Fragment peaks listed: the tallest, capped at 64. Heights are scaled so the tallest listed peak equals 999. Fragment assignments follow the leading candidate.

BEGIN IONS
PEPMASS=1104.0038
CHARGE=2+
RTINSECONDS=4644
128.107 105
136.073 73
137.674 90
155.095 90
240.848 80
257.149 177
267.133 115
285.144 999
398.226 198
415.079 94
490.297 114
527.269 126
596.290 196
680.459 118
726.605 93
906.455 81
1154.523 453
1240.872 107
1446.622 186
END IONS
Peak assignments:
y4	490.297
y10	1154.523
y12	1446.622
b2	285.144
b3	398.226
b4	527.269
b2-H2O	267.133
b5-H2O	596.290
a1	128.107
a2	257.149
imm(Y)	136.073
Proposed sequence: (ac)-IEIESFYEGEDFSETLTR [low]
Measured neutral mass: 2205.993 Da

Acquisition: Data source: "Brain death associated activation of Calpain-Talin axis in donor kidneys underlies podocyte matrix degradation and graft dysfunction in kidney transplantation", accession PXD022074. The biological source of the sample is Homo sapiens. Conditions of this sample: run type: fraction series; material: kidney cortex biopsy, pooled; fraction: gel slice 10. Digest: trypsin. The instrument was Q Exactive HF.